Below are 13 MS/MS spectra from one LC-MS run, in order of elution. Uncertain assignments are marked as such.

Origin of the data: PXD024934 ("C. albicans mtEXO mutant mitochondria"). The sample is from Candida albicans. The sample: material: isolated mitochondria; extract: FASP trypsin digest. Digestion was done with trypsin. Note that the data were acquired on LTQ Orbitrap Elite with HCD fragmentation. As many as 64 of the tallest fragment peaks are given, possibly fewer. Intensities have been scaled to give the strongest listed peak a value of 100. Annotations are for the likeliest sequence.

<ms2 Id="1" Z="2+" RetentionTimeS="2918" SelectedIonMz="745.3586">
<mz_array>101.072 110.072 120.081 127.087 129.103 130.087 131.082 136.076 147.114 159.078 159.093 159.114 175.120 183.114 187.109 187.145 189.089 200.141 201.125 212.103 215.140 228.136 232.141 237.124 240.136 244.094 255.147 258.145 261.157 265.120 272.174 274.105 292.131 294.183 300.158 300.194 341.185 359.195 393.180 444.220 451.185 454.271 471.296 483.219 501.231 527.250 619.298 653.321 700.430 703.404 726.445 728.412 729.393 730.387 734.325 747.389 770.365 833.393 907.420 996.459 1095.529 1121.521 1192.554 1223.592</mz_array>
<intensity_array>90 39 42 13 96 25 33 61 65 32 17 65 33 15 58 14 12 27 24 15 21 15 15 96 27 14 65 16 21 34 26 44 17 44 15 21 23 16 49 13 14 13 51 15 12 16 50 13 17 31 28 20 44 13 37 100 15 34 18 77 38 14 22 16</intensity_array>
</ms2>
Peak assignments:
  237.124 a2
  101.072 Q immonium
  996.459 y8
  136.076 Y immonium
  619.298 y5
  393.180 b3
  110.072 H immonium
  1095.529 y9
  734.325 y6
  833.393 y7
  265.120 b2
  175.120 y1
  1223.592 y10
  232.141 y2
Assignment: TYQVYVDSYHGR at M+2
Reliability: very high
Also possible: -

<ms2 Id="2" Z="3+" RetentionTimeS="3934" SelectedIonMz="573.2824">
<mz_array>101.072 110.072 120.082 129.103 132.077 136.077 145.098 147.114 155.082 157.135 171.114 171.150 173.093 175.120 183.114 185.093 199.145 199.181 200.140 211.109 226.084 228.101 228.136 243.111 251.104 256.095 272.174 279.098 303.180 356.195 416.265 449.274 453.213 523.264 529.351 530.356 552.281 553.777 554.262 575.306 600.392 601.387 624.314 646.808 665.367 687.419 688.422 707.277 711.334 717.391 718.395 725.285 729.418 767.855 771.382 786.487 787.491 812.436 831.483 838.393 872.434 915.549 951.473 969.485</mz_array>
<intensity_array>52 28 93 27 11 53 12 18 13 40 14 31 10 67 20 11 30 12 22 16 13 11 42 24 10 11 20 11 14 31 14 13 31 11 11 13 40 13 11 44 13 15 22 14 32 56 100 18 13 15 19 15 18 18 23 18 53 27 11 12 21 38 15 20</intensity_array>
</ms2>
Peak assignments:
  120.082 F immonium
  175.120 y1
  101.072 Q immonium
  771.382 y6
  624.314 y5
  872.434 y7
  969.485 y8
  951.473 y8-H2O
  155.082 b2-H2O
  145.098 a2
  523.264 y4
  173.093 b2
Assignment: ATQSTTSAPTFTNFSR at M+1
Reliability: high
Also possible: -

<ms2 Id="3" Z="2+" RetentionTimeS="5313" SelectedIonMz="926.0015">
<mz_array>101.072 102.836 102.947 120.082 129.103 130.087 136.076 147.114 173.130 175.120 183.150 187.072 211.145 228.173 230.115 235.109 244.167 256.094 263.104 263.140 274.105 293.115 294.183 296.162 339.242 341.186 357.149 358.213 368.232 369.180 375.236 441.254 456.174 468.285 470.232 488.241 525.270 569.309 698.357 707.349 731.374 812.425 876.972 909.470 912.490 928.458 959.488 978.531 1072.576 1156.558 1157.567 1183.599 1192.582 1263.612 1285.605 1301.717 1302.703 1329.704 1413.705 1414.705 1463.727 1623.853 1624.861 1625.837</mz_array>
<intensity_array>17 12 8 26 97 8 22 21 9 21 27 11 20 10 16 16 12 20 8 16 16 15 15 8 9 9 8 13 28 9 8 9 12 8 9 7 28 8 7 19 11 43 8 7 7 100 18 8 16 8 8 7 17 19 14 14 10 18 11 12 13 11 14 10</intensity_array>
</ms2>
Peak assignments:
  129.103 y1-H2O
  812.425 y13++
  120.082 F immonium
  147.114 y1
  211.145 b2-NH3
  707.349 y11++
  101.072 Q immonium
  294.183 y2
  1624.861 y13 isotope
  1285.605 y10
  1414.705 y11 isotope
  1623.853 y13
  1413.705 y11
  228.173 b2
  339.242 int KPI
  441.254 y3
  1157.567 y9 isotope
  130.087 y1-NH3
  468.285 int PIKE
  569.309 y4
  1156.558 y9
  698.357 y5
  912.490 y7
Assignment: VKPIKEDETIEQFFK
Reliability: very high
Also possible: -

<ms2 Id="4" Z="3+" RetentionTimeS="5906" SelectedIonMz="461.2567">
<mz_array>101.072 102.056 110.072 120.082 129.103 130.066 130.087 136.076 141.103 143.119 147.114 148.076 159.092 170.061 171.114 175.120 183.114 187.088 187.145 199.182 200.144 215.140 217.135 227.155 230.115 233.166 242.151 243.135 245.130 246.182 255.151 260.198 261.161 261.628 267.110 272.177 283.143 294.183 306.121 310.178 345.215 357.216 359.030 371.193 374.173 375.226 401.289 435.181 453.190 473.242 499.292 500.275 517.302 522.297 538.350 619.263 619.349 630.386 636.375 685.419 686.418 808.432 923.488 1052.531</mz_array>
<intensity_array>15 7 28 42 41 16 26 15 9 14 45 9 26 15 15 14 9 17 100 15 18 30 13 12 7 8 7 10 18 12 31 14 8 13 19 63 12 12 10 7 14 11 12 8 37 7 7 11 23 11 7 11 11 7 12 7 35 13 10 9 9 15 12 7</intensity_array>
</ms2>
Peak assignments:
  147.114 y1
  129.103 y1-H2O
  110.072 H immonium
  130.087 y1-NH3
  159.092 W immonium
  453.190 b3
  267.110 b2
  101.072 Q immonium
  260.198 y2
  630.386 y5
  517.302 y4
  500.275 y4-NH3
  435.181 b3-H2O
  371.193 int IQE
  499.292 y4-H2O
  619.263 b5-H2O
  102.056 E immonium
Assignment: HEWPSLIQELK at M+2
Reliability: high
Also possible: -

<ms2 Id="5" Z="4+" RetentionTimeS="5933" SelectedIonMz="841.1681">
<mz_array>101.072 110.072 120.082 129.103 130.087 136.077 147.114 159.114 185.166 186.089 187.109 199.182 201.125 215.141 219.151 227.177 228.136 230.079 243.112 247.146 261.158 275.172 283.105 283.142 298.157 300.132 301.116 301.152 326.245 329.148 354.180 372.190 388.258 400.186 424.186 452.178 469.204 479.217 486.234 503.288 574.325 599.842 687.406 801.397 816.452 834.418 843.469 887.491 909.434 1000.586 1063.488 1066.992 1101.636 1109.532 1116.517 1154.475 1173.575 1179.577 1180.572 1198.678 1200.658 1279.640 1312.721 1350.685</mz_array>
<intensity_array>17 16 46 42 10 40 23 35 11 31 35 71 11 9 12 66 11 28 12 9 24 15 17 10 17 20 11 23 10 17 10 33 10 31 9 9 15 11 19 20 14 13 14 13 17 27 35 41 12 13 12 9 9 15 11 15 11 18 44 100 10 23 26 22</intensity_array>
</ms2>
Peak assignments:
  199.182 a2
  227.177 b2
  120.082 F immonium
  129.103 y1-H2O
  834.418 y7
  261.158 y2
  301.152 int DGK
  147.114 y1
  101.072 Q immonium
  110.072 H immonium
  1063.488 y9
  301.116 int QDG
  130.087 y1-NH3
  326.245 b3
  1066.992 y18++
Assignment: IIVFNQDGQIVEDGKFNELHNDPNSQFNK at M+2
Reliability: moderate
Also possible: -

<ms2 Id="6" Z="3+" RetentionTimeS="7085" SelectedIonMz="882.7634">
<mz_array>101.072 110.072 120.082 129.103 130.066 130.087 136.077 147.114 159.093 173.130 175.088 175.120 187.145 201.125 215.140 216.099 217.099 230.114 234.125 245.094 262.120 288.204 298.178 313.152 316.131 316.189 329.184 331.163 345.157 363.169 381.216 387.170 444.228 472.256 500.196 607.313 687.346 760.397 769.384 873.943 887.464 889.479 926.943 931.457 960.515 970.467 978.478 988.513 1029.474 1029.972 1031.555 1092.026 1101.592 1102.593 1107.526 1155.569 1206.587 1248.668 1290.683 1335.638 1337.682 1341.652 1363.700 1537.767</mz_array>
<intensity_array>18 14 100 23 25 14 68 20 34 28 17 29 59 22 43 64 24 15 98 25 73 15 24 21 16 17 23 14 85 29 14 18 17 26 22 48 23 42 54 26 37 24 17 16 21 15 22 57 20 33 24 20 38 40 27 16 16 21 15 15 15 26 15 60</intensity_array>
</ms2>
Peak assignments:
  120.082 F immonium
  234.125 a2
  345.157 b3-H2O
  262.120 b2
  1537.767 y14
  769.384 y14++
  607.313 y5
  159.093 W immonium
  363.169 b3
  173.130 int TV-CO
  1107.526 b10
  1341.652 y12
  245.094 b2-NH3
  129.103 y1-H2O
  201.125 int TV
  978.478 b9
  147.114 y1
  1092.026 y20++
  926.943 y16++
  444.228 b4-H2O
  1155.569 y10
  316.131 int WE
  970.467 y8
  130.087 y1-NH3
  331.163 int VGSS
  381.216 y3
Assignment: NFTVGSSVWEPVGEGKDFTPESFK at M+2
Reliability: very high
Also possible: -

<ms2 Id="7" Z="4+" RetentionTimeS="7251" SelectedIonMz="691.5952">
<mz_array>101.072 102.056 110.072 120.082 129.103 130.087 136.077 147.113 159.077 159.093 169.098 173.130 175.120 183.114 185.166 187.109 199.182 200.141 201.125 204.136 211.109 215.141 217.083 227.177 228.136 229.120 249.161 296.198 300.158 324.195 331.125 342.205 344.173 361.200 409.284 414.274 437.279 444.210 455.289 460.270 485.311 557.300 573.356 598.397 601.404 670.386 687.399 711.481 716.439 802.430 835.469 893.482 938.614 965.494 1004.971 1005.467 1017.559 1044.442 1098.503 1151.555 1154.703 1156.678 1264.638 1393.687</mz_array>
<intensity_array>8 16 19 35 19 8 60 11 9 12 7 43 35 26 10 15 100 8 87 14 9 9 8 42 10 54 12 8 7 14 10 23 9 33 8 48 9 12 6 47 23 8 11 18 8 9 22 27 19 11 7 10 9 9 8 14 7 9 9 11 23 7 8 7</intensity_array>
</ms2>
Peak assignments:
  199.182 int LI-CO
  201.125 a2
  136.077 Y immonium
  229.120 b2
  460.270 y3
  227.177 int LI
  175.120 y1
  361.200 y2
  342.205 b3
  687.399 y5
  110.072 H immonium
  102.056 a1
  1005.467 y16++ isotope
  324.195 b3-H2O
  159.093 W immonium
  802.430 y6
  573.356 y4
  1151.555 y9
  228.136 int NL
  211.109 b2-H2O
  437.279 b4-H2O
  965.494 y7
  344.173 y2-NH3
  1004.971 y16++
  200.141 int NL-CO
  1264.638 y10
  1393.687 y11
  300.158 int LDA
  169.098 int AP
  455.289 b4
Assignment: EVLILDAPEDHHEIGEYDNLVWR at M+1
Reliability: very high
Also possible: -

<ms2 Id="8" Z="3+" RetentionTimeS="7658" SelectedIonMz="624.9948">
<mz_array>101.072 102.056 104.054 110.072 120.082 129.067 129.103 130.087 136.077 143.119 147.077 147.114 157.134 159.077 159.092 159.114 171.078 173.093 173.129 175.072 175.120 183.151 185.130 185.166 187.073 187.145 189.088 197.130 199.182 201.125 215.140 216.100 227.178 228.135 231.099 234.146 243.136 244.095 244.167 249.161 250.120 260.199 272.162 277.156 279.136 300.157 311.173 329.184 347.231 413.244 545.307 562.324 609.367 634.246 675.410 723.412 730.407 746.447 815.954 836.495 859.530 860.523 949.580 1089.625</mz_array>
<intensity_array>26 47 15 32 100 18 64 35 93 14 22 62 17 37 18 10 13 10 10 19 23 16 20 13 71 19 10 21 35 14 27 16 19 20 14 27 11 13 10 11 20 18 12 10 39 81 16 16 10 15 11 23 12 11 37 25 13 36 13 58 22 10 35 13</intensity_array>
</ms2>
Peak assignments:
  136.077 Y immonium
  129.103 y1-H2O
  147.114 y1
  102.056 E immonium
  675.410 y6
  746.447 y7
  130.087 y1-NH3
  234.146 y2
  562.324 y5
  859.530 y8
  147.077 a2
  175.072 b2
  329.184 int LNT
  311.173 int LNT-H2O
  244.095 b3-H2O
  1089.625 y10
  545.307 y10++
  347.231 y3
Assignment: SSSTSGYITELALNTISK at M+1
Reliability: very high
Also possible: -

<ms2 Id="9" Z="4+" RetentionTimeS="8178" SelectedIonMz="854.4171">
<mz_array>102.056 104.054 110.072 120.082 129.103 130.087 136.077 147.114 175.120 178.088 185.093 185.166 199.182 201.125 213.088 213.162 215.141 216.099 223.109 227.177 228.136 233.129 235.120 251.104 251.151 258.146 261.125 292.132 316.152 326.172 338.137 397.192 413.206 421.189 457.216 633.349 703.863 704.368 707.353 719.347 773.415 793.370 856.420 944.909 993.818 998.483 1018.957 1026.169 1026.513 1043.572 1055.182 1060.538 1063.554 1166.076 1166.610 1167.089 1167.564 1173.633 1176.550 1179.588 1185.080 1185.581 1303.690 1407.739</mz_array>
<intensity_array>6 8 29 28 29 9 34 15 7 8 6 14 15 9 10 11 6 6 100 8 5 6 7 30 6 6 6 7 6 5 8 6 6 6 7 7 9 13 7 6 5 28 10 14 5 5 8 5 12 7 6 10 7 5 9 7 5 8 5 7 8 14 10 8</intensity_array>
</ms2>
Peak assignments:
  223.109 a2
  136.077 Y immonium
  251.104 b2
  129.103 y1-H2O
  110.072 H immonium
  147.114 y1
  1185.581 y20++ isotope
  704.368 y12++
  1060.538 y9
  213.088 int PD
  130.087 y1-NH3
  1185.080 y20++
  104.054 M immonium
  1173.633 y10
  1407.739 y12
  338.137 b3
  235.120 int HP
  457.216 int PDLM
  185.093 int SP
  102.056 E immonium
  413.206 int SPDL
  258.146 y2-H2O
  233.129 int PY-CO
  261.125 int PY
  251.151 int IH
  326.172 int PDL
  228.136 int LN
  1176.550 y20-NH3++
  998.483 y17++
Assignment: SYSPDLMIHPYLMDLDNPHLNLNNSELEK at M+2
Reliability: high
Also possible: -

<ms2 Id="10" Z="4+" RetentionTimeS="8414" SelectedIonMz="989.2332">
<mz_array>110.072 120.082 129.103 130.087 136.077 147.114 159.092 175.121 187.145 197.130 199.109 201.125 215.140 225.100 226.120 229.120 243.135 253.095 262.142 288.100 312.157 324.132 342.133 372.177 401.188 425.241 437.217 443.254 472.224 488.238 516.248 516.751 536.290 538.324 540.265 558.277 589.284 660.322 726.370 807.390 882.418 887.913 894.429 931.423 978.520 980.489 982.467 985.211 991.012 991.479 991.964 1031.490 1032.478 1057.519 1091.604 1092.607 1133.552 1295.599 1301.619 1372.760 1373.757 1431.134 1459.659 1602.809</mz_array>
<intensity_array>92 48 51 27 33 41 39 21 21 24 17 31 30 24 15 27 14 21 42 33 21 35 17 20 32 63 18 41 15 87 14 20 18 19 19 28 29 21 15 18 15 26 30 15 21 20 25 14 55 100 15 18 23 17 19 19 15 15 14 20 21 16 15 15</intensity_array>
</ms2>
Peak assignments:
  110.072 H immonium
  488.238 y4
  425.241 b4-H2O
  129.103 y1-H2O
  120.082 F immonium
  262.142 y2
  147.114 y1
  443.254 b4
  159.092 W immonium
  324.132 int ADH
  136.077 Y immonium
  201.125 a2
  215.140 int IT
  894.429 y8
  589.284 y5
  229.120 b2
  130.087 y1-NH3
  887.913 y16++
  197.130 int IT-H2O
  225.100 int HS
  253.095 int DH
  978.520 b9
  187.145 int IT-CO
  660.322 y6
  516.751 y9++ isotope
  1092.607 b10 isotope
  1091.604 b10
  538.324 b5-H2O
  807.390 y7
  1031.490 y9
  437.217 int ADHL
  199.109 int TP
  342.133 int PED
  1431.134 y26++
  931.423 y17++
  1459.659 y13
  516.248 y9++
Assignment: LDITIVADHLPGDIDHTYTSPFAGANWHSFATPEDK at M+2
Reliability: high
Also possible: -

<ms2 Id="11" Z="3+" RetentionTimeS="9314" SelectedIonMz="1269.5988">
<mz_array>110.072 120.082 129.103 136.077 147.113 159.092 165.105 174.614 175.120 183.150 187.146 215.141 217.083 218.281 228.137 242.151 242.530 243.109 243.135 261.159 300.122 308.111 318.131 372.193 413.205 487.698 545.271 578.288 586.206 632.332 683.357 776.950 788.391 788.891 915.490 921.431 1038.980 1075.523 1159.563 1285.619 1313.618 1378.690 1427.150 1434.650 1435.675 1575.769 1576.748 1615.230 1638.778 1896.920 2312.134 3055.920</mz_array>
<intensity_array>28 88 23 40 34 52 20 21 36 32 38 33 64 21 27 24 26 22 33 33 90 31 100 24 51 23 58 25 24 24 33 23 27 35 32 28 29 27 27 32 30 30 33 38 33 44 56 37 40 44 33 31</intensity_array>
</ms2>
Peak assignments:
  318.131 b3
  300.122 b3-H2O
  120.082 F immonium
  217.083 b2
  413.205 b4-H2O
  136.077 Y immonium
  1434.650 y24++
  147.113 y1
  683.357 y5
  261.159 y2
  1313.618 y22++
  921.431 y15++
  110.072 H immonium
  578.288 b5
  372.193 y3-NH3
  129.103 y1-H2O
Assignment: SETIFC[+57.0215]TVNQLNSYGHIVESHLYNSNDFFQNK at M+1
Reliability: low
Also possible: SETIFC[+57.0215]TVN[+0.9840]QLNSYGHIVESHLYNSNDFFQNK, very low; SETIFC[+57.0215]TVNQ[+0.9840]LNSYGHIVESHLYNSNDFFQNK, very low

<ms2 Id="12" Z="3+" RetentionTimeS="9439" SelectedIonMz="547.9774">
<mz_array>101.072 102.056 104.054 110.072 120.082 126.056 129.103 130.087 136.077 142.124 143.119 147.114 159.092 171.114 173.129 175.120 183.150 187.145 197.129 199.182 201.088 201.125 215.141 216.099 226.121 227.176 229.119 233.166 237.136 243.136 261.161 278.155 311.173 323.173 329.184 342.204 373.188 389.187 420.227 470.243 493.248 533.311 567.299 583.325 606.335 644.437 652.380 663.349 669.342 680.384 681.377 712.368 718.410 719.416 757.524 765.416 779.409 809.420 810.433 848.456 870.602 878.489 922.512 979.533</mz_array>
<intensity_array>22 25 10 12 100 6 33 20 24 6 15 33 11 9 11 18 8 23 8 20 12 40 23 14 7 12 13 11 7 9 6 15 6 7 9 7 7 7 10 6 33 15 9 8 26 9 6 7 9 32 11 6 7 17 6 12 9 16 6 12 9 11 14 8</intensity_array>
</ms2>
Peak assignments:
  120.082 F immonium
  493.248 y4
  147.114 y1
  129.103 y1-H2O
  680.384 b6
  606.335 y5
  102.056 E immonium
  101.072 Q immonium
  130.087 y1-NH3
  719.416 y6
  278.155 y2
  533.311 b5
  922.512 b8
  848.456 y7
  420.227 int PPPQ
  104.054 M immonium
  329.184 int LSQ
  567.299 int PPPQF
  583.325 int PPQFI
  183.150 a2
  663.349 b6-NH3
  323.173 int PPQ
  373.188 int PQF
  389.187 y3-NH3
  712.368 int PPQFIE
  470.243 int PPQF
  311.173 int LSQ-H2O
Assignment: IPPPQFIELLSQMK at M+1
Reliability: very high
Also possible: -

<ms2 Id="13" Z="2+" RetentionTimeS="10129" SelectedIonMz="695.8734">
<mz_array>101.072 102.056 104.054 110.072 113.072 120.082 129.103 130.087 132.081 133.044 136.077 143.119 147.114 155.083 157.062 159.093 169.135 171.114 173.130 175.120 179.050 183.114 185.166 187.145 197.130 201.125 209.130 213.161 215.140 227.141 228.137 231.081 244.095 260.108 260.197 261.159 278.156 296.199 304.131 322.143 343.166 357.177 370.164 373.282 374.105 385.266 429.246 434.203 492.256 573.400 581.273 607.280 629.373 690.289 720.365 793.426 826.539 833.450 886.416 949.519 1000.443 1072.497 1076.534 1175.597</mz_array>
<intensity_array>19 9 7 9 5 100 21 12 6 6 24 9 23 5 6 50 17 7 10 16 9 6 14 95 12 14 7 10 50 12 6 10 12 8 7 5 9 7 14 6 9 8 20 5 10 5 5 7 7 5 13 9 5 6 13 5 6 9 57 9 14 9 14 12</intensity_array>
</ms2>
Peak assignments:
  187.145 a2
  215.140 b2
  147.114 y1
  129.103 y1-H2O
  101.072 Q immonium
  1076.534 y9
  720.365 y6
  130.087 y1-NH3
  1175.597 y10
  197.130 b2-H2O
  833.450 y7
  278.156 y2
  343.166 int VDQ
  607.280 y5
  357.177 int DQL
  104.054 M immonium
  492.256 y4
  296.199 b3-H2O
Assignment: TLVDQLIDDVMK at M+1
Reliability: very high
Also possible: -